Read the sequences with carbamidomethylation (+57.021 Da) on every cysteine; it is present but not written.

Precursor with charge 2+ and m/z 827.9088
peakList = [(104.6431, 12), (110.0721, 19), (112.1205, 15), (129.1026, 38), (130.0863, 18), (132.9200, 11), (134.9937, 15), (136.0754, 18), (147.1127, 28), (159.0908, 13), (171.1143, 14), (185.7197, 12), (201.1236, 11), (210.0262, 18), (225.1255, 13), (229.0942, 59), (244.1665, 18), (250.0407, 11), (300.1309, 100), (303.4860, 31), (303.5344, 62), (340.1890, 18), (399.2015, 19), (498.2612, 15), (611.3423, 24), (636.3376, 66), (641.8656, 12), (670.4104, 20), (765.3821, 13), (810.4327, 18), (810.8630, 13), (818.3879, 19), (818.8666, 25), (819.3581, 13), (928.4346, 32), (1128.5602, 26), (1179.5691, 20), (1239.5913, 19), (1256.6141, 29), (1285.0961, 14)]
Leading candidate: NNAVQSIYEPGSTFK
Confidence: 99%
Modifications: none | Molecular formula: C73H111N19O25 | Theoretical neutral mass: 1653.7999 Da | Precursor mass error: +1.9 ppm | Matched intensity: 52% | Bond coverage: 8 of 14 | Order not fixed by the main ion series: S6-I7, P10-F14
Fragment annotation: 147.1127 (y1) | 636.3376 (y6) | 765.3821 (y7) | 928.4346 (y8) | 1128.5602 (y10) | 1256.6141 (y11) | 229.0942 (b2) | 300.1309 (b3) | 399.2015 (b4) | 129.1026 (y1-H2O) | 130.0863 (y1-NH3) | 1239.5913 (y11-NH3) | 171.1143 (AV internal) | 201.1236 (SI internal) | 136.0754 (imm(Y))

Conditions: The sample comes from Cohnella sp. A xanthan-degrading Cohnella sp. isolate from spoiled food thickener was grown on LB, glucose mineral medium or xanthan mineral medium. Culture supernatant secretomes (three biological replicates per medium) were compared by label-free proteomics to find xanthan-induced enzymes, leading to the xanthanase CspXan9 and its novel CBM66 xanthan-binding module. Sample details: strain: 56 VKM B-36720; genome: JAZDQE000000000; material: culture supernatant (secretome); extract: in-gel tryptic digest. The proteins were cleaved with trypsin. The mass spectrometer used was Q Exactive HF, with HCD as the fragmentation method.